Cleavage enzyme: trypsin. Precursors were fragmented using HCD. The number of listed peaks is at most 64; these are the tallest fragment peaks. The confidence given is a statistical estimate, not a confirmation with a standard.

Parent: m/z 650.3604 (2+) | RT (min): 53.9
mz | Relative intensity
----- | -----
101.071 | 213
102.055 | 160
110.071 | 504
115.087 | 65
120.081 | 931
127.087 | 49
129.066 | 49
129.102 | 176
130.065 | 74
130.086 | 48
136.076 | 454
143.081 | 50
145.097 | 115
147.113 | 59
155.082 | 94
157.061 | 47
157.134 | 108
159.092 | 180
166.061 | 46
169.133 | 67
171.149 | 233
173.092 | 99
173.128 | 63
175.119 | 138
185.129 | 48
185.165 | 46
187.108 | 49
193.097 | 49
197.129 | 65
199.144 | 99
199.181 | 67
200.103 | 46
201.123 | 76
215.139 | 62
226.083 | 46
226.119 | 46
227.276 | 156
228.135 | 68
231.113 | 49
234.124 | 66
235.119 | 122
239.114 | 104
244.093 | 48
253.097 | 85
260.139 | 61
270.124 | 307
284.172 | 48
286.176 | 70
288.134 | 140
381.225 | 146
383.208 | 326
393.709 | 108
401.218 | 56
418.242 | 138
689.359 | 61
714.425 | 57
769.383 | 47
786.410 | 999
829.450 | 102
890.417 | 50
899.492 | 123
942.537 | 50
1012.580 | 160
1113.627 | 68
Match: WTLLPGVDAATR - very strong, 99%
Modifications: none; Monoisotopic mass: 1298.6983 Da; Precursor mass error: +6.1 ppm; Backbone bonds with an ion: 7 of 11; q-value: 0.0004; Precursor neutral mass: 1298.706 Da
Explained peaks:
- 786.41: y_8
- 383.21: b_3-H2O
- 270.12: b_2-H2O
- 159.09: immonium W
- 1012.58: y_10
- 288.13: b_2
- 418.24: y_4
- 175.12: y_1
- 899.49: y_9
- 393.71: y_8++
- 1113.63: y_11
- 689.36: y_7
- 260.14: a_2
- 401.22: b_3
- 769.38: y_8-NH3